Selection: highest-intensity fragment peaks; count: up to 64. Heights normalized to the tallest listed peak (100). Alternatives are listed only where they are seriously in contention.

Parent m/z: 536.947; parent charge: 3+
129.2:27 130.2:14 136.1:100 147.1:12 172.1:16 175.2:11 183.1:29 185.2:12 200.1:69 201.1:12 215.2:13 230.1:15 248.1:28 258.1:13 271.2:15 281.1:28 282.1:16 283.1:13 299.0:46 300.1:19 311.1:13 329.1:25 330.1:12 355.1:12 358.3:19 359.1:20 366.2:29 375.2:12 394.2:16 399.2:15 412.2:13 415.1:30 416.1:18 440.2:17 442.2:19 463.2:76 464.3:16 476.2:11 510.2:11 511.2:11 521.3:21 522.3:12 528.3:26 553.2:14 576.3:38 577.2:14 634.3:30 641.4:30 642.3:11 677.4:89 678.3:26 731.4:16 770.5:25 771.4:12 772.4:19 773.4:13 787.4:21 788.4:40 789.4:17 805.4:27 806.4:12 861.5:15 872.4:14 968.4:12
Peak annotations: 136.1 -> Y immonium, 677.4 -> y6, 463.2 -> y4, 200.1 -> b2, 788.4 -> y7-NH3, 576.3 -> y5, 641.4 -> b6, 183.1 -> b2-NH3, 248.1 -> y2, 805.4 -> y7, 528.3 -> b5, 678.3 -> y6 M+1, 787.4 -> y7-H2O or b7-NH3, 789.4 -> y7-NH3 M+1, 464.3 -> y4 M+1, 172.1 -> a2, 271.2 -> b3, 230.1 -> y2-H2O, 399.2 -> b4, 577.2 -> y5 M+1, 968.4 -> y8, 147.1 -> y1, 806.4 -> y7 M+1, 642.3 -> b6 M+1, 511.2 -> b5-NH3, 510.2 -> b5-H2O
Match: AQAQELYQTISQTK 0.99
Elemental formula: C69H113N19O25 | Share of listed intensity explained: 53% | Bonds covered: 11 of 13 | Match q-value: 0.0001 | Protein's organism: Trichodesmium erythraeum | Measured neutral mass: 1607.819 Da | Residues whose order the peaks leave open: A1-Q2, S11-Q12

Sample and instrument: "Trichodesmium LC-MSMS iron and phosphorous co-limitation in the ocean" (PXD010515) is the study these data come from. Sample origin: Trichodesmium erythraeum IMS101. Sample conditions: strain: IMS101. Protein cleavage by trypsin. The instrument was Orbitrap Fusion. Low-resolution MS/MS; allow 0.5 m/z on fragment masses.